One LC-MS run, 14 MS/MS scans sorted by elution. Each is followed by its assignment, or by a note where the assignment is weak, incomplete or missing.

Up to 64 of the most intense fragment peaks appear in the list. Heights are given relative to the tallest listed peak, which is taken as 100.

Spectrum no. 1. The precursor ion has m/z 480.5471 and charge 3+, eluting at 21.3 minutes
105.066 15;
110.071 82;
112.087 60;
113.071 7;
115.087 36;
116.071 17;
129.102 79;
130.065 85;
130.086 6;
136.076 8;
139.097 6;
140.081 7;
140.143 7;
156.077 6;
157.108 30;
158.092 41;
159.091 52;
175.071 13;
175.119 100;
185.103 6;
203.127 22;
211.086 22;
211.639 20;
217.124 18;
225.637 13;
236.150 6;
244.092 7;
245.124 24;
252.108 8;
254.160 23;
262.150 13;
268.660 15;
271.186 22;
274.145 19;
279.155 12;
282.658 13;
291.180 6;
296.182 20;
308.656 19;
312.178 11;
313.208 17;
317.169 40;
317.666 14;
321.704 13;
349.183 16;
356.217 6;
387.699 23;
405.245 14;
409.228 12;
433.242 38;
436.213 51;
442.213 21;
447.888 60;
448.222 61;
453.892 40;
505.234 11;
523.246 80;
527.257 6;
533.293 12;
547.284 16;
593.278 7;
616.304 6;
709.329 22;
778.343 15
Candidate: RRHNS[Phospho]WSSSSR, 99%
Explained intensity: 59%
Precursor neutral mass: 1438.619 Da
Stretches of unproven order: none
Annotation:
- 110.071: immonium H
- 112.087: immonium R-NH3
- 157.108: b2++
- 158.092: y1-NH3
- 159.091: immonium W
- 175.071: SS internal
- 175.119: y1
- 217.124: b3-NH3++
- 225.637: b3++
- 245.124: y2-NH3
- 252.108: HN internal
- 262.150: y2
- 274.145: b4-NH3++
- 282.658: b4++
- 296.182: b2-NH3
- 313.208: b2
- 317.169: b5-H3PO4++
- 349.183: y3
- 433.242: b3-NH3
- 436.213: y4
- 447.888: parent-H3PO4+++
- 448.222: parent-H3PO4+++ isotope
- 505.234: y5-H2O
- 523.246: y5
- 547.284: b4-NH3
- 593.278: y10-H3PO4++
- 709.329: y6
- 778.343: y7-H3PO4

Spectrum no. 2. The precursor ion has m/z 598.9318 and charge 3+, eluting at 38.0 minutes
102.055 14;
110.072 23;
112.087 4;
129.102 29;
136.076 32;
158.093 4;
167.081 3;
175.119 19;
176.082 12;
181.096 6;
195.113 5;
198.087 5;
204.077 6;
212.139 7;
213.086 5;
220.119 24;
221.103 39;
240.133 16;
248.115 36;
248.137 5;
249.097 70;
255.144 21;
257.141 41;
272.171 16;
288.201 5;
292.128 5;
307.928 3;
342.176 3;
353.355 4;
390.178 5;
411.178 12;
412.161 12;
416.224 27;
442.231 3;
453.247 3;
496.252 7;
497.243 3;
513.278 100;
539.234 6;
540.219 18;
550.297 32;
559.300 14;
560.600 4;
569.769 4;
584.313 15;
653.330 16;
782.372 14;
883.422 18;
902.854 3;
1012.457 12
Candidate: QHYQKETES[Phospho]APGSPR, 98%
Explained intensity: 70%
Precursor neutral mass: 1793.774 Da
Stretches of unproven order: Q1-S9, G12-S13
Annotation:
- 102.055: immonium E
- 110.072: immonium H
- 112.087: immonium R-NH3
- 136.076: immonium Y
- 158.093: y1-NH3
- 175.119: y1
- 248.115: b2-H2O
- 248.137: y5-H2O++
- 249.097: b2-NH3
- 255.144: y2-NH3
- 257.141: y5++
- 272.171: y2
- 292.128: YQ internal
- 342.176: y3-NH3
- 411.178: b3-H2O
- 412.161: b3-NH3
- 416.224: y4
- 496.252: y5-NH3
- 513.278: y5
- 539.234: b4-H2O
- 540.219: b4-NH3
- 584.313: y6
- 653.330: y7-H3PO4
- 782.372: y8-H3PO4
- 883.422: y9-H3PO4
- 1012.457: y10-H3PO4

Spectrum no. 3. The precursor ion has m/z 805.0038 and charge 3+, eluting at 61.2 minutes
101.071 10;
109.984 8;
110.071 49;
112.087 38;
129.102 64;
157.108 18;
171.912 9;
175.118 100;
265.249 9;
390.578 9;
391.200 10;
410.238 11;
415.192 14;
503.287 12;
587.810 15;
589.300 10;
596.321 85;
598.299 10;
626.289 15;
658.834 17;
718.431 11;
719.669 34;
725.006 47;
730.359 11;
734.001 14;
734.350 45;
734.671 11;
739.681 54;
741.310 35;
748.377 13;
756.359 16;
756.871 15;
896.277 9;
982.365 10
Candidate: REEQT[Phospho]DTS[Phospho]DGESVTHHIRR, 50% / REEQT[Phospho]DT[Phospho]SDGESVTHHIRR, 35%
Localization is not certain.
Precursor neutral mass: 2411.990 Da
Annotation (first sequence):
- 101.071: immonium Q
- 110.071: immonium H
- 112.087: immonium R-NH3
- 157.108: y1-H2O
- 175.118: y1
- 410.238: y6++
- 415.192: b3
- 503.287: y8++
- 587.810: y10-NH3++
- 596.321: y10++
- 626.289: b5-H3PO4
- 741.310: b6-H3PO4

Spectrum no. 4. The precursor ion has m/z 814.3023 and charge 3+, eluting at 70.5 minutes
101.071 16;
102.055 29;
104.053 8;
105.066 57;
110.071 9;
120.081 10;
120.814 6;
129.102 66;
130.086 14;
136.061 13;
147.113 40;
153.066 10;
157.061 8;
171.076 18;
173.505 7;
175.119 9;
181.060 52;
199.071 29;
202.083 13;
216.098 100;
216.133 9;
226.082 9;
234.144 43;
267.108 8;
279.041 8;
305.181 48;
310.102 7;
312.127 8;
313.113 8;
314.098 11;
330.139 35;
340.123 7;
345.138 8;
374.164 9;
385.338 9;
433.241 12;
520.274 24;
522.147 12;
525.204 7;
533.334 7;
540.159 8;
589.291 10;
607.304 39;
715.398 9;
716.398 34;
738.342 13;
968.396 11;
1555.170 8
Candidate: SQNSQESTADES[Phospho]EDDMSSQASK, 45% / SQNSQES[Phospho]TADESEDDMSSQASK, 25% / SQNSQEST[Phospho]ADESEDDMSSQASK, 10% / SQNS[Phospho]QESTADESEDDMSSQASK, 5%
Localization is not certain.
Precursor neutral mass: 2439.885 Da
Annotation (first sequence):
- 101.071: immonium Q
- 102.055: immonium E
- 104.053: immonium M
- 129.102: y1-H2O
- 130.086: y1-NH3
- 147.113: y1
- 199.071: b2-NH3
- 202.083: NS internal
- 216.098: b2
- 216.133: y2-H2O
- 234.144: y2
- 305.181: y3
- 312.127: b3-H2O
- 313.113: b3-NH3
- 330.139: b3
- 345.138: SQE internal
- 374.164: SSQA internal
- 433.241: y4
- 520.274: y5
- 589.291: y6-H2O
- 607.304: y6
- 738.342: y7
- 968.396: y9

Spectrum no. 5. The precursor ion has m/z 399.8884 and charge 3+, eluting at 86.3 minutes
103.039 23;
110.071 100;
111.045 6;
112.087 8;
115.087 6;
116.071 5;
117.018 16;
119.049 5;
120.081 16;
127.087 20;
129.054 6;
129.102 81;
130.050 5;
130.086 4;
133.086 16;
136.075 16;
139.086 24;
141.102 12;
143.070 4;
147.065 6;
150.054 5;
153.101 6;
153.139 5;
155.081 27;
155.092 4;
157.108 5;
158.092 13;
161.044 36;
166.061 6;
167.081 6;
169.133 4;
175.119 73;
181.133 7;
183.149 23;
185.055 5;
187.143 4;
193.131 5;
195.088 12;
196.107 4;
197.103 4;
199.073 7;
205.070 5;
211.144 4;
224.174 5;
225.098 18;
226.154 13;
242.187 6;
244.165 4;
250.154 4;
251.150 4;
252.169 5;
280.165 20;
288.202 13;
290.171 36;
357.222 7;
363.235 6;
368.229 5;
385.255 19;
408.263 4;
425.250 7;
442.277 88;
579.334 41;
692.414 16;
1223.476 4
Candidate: S[Phospho]PLKIHGPIR, 99%
Explained intensity: 57%
Precursor neutral mass: 1196.643 Da
Stretches of unproven order: S1-K4
Annotation:
- 110.071: immonium H
- 112.087: immonium R-NH3
- 127.087: GP-CO internal
- 155.081: GP internal
- 157.108: y1-H2O
- 158.092: y1-NH3
- 167.081: b2-H3PO4
- 175.119: y1
- 183.149: PL-CO internal
- 193.131: y3++
- 195.088: HG internal
- 211.144: PL internal
- 242.187: LK internal
- 251.150: IH internal
- 280.165: b3-H3PO4
- 288.202: y2
- 290.171: y5++
- 368.229: y3-NH3
- 385.255: y3
- 408.263: b4-H3PO4
- 425.250: y4-NH3
- 442.277: y4
- 579.334: y5
- 692.414: y6

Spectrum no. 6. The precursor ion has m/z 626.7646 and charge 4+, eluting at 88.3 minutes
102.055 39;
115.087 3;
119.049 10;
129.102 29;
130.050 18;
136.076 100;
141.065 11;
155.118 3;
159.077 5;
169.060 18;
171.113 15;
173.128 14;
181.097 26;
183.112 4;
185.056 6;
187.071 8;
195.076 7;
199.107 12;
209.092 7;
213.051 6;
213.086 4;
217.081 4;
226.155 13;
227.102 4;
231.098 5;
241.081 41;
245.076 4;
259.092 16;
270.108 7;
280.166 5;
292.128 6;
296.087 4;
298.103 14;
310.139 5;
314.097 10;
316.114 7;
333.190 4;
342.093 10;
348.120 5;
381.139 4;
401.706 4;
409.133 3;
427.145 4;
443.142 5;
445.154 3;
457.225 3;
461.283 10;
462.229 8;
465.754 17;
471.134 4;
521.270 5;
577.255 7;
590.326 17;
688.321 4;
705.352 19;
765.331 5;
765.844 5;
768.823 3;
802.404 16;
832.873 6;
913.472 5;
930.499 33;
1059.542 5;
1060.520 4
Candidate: EGEEPTVYS[Phospho]DEEEPKDESARK, 80% / EGEEPTVY[Phospho]SDEEEPKDESARK, 5%
Localization is not certain.
Precursor neutral mass: 2503.029 Da
Annotation (first sequence):
- 102.055: a1
- 129.102: y1-H2O
- 136.076: immonium Y
- 159.077: a2
- 169.060: b2-H2O
- 171.113: PT-CO internal
- 181.097: PT-H2O internal
- 187.071: b2
- 199.107: PT internal
- 209.092: EP-H2O internal
- 217.081: ES internal
- 226.155: PK internal
- 227.102: EP internal
- 231.098: EE-CO internal
- 241.081: EE-H2O internal
- 245.076: DE internal
- 259.092: EE internal
- 298.103: b3-H2O
- 316.114: b3
- 427.145: b4-H2O
- 445.154: b4
- 461.283: y4
- 465.754: y8++
- 521.270: y9-H2O++
- 590.326: y5
- 688.321: y6-NH3
- 705.352: y6
- 832.873: y14-H3PO4++
- 913.472: y8-NH3
- 930.499: y8
- 1059.542: y9

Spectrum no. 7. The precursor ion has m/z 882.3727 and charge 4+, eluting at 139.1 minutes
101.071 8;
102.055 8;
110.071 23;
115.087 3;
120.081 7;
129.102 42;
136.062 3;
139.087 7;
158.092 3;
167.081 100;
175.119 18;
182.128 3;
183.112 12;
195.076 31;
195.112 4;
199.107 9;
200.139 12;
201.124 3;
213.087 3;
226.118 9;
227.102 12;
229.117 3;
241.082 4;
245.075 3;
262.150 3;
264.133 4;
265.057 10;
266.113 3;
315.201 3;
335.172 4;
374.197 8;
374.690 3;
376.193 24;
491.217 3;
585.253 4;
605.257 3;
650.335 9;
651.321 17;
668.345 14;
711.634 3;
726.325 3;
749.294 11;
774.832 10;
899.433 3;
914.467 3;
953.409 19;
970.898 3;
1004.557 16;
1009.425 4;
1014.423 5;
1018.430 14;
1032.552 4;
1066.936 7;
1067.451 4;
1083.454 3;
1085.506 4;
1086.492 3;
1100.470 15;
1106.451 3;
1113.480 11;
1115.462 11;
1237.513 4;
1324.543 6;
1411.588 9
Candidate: QVQSRS[Phospho]PPAVPS[Phospho]PPSSTDHSSHFSNFNDNSR, 75% / QVQS[Phospho]RSPPAVPS[Phospho]PPSSTDHSSHFSNFNDNSR, 20%
Localization is not certain.
Precursor neutral mass: 3525.462 Da
Annotation (first sequence):
- 101.071: a1
- 110.071: immonium H
- 120.081: immonium F
- 158.092: y1-NH3
- 175.119: y1
- 200.139: a2
- 262.150: y2
- 376.193: y3
- 491.217: y4
- 585.253: PPSSTD internal
- 605.257: y5
- 668.345: b6-H3PO4
- 711.634: y19+++
- 749.294: b6-NH3
- 774.832: y13++
- 953.409: y8
- 1009.425: y18-H2O++
- 1014.423: b9-NH3
- 1018.430: y18++
- 1032.552: b10-H3PO4
- 1066.936: y19++
- 1083.454: y9-NH3
- 1100.470: y9
- 1237.513: y10
- 1324.543: y11
- 1411.588: y12

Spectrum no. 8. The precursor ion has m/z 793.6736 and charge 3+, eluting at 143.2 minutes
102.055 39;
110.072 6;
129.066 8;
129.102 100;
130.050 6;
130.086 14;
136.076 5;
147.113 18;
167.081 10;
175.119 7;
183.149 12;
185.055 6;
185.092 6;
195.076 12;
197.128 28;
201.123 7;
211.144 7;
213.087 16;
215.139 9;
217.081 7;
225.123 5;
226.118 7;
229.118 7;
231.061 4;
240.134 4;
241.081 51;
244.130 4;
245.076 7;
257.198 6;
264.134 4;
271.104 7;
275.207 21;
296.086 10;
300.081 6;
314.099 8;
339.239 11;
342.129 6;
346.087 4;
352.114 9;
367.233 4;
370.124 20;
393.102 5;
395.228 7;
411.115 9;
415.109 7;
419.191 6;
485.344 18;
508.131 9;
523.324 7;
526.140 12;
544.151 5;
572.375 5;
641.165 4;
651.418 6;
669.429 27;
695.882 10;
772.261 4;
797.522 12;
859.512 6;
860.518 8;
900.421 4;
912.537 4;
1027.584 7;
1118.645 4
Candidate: [Gln->pyro-Glu]-QEEIDES[Phospho]DDDLDDKPSPIKK, 99%
Explained intensity: 57%
Precursor neutral mass: 2377.999 Da
Stretches of unproven order: Q1-E2, I4-L11, P17-I18
Annotation:
- 102.055: immonium E
- 129.102: y1-H2O
- 130.086: y1-NH3
- 147.113: y1
- 213.087: a2
- 241.081: b2
- 257.198: y2-H2O
- 275.207: y2
- 339.239: PIK internal
- 342.129: a3
- 346.087: DDD internal
- 352.114: b3-H2O
- 370.124: b3
- 395.228: PSPI internal
- 485.344: y4
- 523.324: PSPIK internal
- 572.375: y5
- 651.418: y6-H2O
- 669.429: y6
- 797.522: y7
- 1027.584: y9

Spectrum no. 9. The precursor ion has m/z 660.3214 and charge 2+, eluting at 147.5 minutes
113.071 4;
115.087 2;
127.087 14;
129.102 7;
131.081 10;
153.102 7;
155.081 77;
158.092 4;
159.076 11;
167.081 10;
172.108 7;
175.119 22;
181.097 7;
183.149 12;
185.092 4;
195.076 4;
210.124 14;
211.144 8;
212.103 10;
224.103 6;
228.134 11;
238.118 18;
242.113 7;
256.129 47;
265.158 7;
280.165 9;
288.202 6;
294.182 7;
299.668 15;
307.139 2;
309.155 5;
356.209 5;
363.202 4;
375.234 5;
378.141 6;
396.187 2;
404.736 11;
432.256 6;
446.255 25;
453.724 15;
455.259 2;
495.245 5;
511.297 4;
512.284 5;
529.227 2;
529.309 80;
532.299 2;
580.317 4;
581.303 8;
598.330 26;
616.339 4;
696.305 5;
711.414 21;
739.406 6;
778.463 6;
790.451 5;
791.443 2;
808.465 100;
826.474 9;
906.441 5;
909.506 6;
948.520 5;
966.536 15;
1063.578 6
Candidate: ASPGTPLS[Phospho]PGSLR, 99%
Explained intensity: 78%
Precursor neutral mass: 1318.628 Da
Stretches of unproven order: A1-S2, G4-T5, P6-L7
Annotation:
- 127.087: PG-CO internal
- 131.081: a2
- 155.081: PG internal
- 158.092: y1-NH3
- 159.076: b2
- 167.081: SP-H2O internal
- 175.119: y1
- 183.149: PL-CO internal
- 185.092: SP internal
- 211.144: PL internal
- 224.103: SPG-H2O internal
- 228.134: a3
- 238.118: b3-H2O
- 242.113: SPG internal
- 256.129: b3
- 288.202: y2
- 299.668: y6-H3PO4++
- 356.209: y7-H3PO4++
- 375.234: y3
- 378.141: PLS[Phospho] internal
- 396.187: b5-H2O
- 404.736: y8-H3PO4++
- 432.256: y4
- 453.724: y8++
- 455.259: y9-H3PO4++
- 495.245: y9-H2O++
- 511.297: y5-H2O
- 512.284: y5-NH3
- 529.309: y5
- 532.299: y11-H3PO4++
- 598.330: y6-H3PO4
- 696.305: y6
- 711.414: y7-H3PO4
- 808.465: y8-H3PO4
- 906.441: y8
- 909.506: y9-H3PO4
- 966.536: y10-H3PO4
- 1063.578: y11-H3PO4

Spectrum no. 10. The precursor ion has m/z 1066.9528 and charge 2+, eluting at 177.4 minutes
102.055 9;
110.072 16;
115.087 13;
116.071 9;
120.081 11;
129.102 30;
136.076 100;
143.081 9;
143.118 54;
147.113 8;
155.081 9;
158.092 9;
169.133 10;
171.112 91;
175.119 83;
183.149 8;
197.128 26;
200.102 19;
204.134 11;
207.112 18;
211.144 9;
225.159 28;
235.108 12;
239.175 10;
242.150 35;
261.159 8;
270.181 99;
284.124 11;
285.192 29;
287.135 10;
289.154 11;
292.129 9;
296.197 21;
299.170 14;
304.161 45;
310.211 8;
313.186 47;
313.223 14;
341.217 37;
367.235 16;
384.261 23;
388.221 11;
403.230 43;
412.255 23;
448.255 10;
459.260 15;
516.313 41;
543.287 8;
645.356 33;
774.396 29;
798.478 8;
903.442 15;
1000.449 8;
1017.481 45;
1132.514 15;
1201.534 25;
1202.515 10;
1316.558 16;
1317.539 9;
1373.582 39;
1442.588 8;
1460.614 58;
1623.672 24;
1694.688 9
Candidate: GLVAAYSGDS[Phospho]DNEEELVER, 99%
Explained intensity: 70%
Precursor neutral mass: 2131.891 Da
Stretches of unproven order: G1-L2, Y6-S10
Annotation:
- 102.055: immonium E
- 115.087: AA-CO internal
- 136.076: immonium Y
- 143.081: AA internal
- 143.118: a2
- 158.092: y1-NH3
- 171.112: b2
- 175.119: y1
- 207.112: AY-CO internal
- 235.108: AY internal
- 242.150: VAA internal
- 270.181: b3
- 287.135: y2-NH3
- 304.161: y2
- 313.223: a4
- 341.217: b4
- 384.261: a5
- 403.230: y3
- 412.255: b5
- 516.313: y4
- 645.356: y5
- 774.396: y6
- 903.442: y7
- 1000.449: y8-NH3
- 1017.481: y8
- 1132.514: y9
- 1201.534: y10-H3PO4
- 1316.558: y11-H3PO4
- 1373.582: y12-H3PO4
- 1460.614: y13-H3PO4
- 1623.672: y14-H3PO4

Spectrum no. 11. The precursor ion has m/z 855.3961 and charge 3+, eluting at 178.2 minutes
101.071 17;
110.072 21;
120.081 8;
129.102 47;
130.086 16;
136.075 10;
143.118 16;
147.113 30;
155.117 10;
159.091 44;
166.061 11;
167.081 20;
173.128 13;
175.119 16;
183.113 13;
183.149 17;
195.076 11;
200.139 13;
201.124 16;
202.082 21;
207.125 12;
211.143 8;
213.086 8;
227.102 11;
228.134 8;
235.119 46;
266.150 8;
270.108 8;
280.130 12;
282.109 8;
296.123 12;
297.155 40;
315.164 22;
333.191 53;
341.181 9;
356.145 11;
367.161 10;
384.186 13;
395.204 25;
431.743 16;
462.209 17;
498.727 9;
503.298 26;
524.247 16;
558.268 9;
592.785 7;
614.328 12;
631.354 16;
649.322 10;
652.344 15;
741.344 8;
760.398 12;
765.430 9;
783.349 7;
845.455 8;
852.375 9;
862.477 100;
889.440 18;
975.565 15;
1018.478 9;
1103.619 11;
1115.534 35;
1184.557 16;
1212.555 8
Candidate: GIPHSAS[Phospho]PVS[Phospho]PDGVQIPLKEYGR, 40% / GIPHS[Phospho]AS[Phospho]PVSPDGVQIPLKEYGR, 25% / GIPHS[Phospho]ASPVS[Phospho]PDGVQIPLKEYGR, 25%
Localization is not certain.
Precursor neutral mass: 2563.166 Da
Annotation (first sequence):
- 101.071: immonium Q
- 110.072: immonium H
- 136.075: immonium Y
- 143.118: a2
- 175.119: y1
- 270.108: PDG internal
- 395.204: y3
- 431.743: y7++
- 524.247: y4
- 652.344: y5
- 765.430: y6
- 845.455: y7-NH3
- 862.477: y7
- 975.565: y8
- 1103.619: y9

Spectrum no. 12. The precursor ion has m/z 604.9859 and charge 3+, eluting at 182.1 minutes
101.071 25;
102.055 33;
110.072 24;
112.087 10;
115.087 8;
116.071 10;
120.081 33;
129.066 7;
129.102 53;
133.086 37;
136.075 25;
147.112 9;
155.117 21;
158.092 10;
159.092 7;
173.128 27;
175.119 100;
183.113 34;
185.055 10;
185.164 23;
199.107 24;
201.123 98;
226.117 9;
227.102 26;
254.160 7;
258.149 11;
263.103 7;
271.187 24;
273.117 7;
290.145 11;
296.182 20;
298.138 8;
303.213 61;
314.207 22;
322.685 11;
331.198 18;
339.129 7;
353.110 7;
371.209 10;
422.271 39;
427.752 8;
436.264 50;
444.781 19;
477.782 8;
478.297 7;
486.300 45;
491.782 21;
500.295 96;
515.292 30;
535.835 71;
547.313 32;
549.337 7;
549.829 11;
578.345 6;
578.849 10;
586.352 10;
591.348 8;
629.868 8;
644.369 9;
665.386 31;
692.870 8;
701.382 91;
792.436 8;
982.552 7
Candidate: RRPPGPPLQVTSDLS[Phospho]L, 98%
Explained intensity: 37%
Precursor neutral mass: 1811.936 Da
Stretches of unproven order: R1-P4, G5-P6, P7-L8, T11-D13, L14-L16
Annotation:
- 101.071: immonium Q
- 112.087: immonium R-NH3
- 201.123: y2-H3PO4
- 254.160: b4++
- 296.182: b2-NH3
- 314.207: y3-H3PO4
- 322.685: b6-NH3++
- 331.198: b6++
- 371.209: b7-NH3++
- 427.752: b8-NH3++
- 436.264: b8++
- 491.782: b9-NH3++
- 500.295: b9++
- 547.313: b5-NH3
- 549.829: b10++
- 591.348: b11-H2O++
- 692.870: b13-NH3++
- 701.382: b13++
- 792.436: b15-H3PO4++
- 982.552: b9-NH3

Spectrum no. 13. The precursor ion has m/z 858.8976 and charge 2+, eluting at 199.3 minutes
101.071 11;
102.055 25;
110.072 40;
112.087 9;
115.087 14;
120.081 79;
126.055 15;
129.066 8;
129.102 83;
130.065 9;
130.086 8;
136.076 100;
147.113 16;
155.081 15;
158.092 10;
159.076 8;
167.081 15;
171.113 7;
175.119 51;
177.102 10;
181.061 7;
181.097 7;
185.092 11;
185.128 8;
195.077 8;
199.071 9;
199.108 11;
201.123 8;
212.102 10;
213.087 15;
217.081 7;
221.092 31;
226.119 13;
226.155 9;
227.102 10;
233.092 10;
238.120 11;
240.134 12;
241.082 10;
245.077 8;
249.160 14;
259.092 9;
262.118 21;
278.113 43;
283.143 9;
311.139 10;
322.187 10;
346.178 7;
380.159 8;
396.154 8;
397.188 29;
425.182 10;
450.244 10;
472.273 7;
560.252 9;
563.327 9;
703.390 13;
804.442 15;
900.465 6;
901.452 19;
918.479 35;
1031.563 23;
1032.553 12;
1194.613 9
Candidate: YGGFYINTGT[Phospho]LQFR, 80% / YGGFYINT[Phospho]GTLQFR, 15%
Localization is not certain.
Precursor neutral mass: 1715.781 Da
Annotation (first sequence):
- 101.071: immonium Q
- 112.087: immonium R-NH3
- 120.081: immonium F
- 136.076: immonium Y
- 158.092: y1-NH3
- 159.076: TG internal
- 175.119: y1
- 221.092: b2
- 262.118: GGF internal
- 278.113: b3
- 283.143: FY-CO internal
- 311.139: FY internal
- 322.187: y2
- 397.188: a4
- 425.182: b4
- 450.244: y3
- 563.327: y4
- 703.390: y6-H3PO4
- 804.442: y7-H3PO4
- 918.479: y8-H3PO4
- 1031.563: y9-H3PO4

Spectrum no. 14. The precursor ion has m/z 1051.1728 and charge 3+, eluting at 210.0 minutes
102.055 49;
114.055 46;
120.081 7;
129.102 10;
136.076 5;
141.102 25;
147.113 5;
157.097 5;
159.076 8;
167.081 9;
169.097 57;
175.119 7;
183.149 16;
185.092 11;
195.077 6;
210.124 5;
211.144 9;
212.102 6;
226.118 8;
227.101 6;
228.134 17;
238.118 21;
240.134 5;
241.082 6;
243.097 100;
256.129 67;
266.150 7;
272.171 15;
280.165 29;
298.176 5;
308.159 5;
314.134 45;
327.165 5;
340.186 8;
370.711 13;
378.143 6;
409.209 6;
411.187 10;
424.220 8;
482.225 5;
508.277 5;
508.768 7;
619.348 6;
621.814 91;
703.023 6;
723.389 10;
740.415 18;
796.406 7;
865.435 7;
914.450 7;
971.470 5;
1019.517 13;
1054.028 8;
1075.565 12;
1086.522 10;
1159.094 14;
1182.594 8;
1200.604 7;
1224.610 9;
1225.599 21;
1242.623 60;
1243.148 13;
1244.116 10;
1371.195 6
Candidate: [Acetyl]-AEAPASPAPLS[Phospho]PLEVELDPEFEPQSRPR, 99%
Explained intensity: 81%
Precursor neutral mass: 3150.497 Da
Stretches of unproven order: S6-S11, P12-L13, E14-D18, P19-E20, F21-E22, P23-R26
Annotation:
- 102.055: immonium E
- 114.055: b1
- 120.081: immonium F
- 141.102: AP-CO internal
- 157.097: SP-CO internal
- 159.076: AS internal
- 167.081: SP-H2O internal
- 169.097: AP internal
- 175.119: y1
- 183.149: PL-CO internal
- 185.092: SP internal
- 211.144: PL internal
- 226.118: PQ internal
- 227.101: PE internal
- 238.118: PAS-H2O internal
- 240.134: APA internal
- 243.097: b2
- 256.129: PAS internal
- 266.150: PAP internal
- 272.171: y2
- 314.134: b3
- 327.165: APAS internal
- 340.186: PLE internal
- 370.711: y6++
- 378.143: PLS[Phospho] internal
- 411.187: b4
- 424.220: PASPA internal
- 482.225: b5
- 508.768: y8++
- 621.814: y10++
- 723.389: y6-NH3
- 740.415: y6
- 914.450: y15++
- 1019.517: y17++
- 1054.028: y18-H3PO4++
- 1159.094: y20-H3PO4++
- 1224.610: y10-H2O
- 1225.599: y10-NH3
- 1242.623: y10
- 1243.148: y22-H3PO4++

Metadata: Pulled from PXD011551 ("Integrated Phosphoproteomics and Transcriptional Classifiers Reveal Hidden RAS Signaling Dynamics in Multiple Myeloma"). Material from Homo sapiens was analysed. Recorded for this sample: health: multiple myeloma; strain: MM.1S; extract: phosphopeptide enrichment (Fe3+-IMAC). The digesting enzyme was trypsin. Acquisition details: instrument Q Exactive Plus, fragmentation HCD.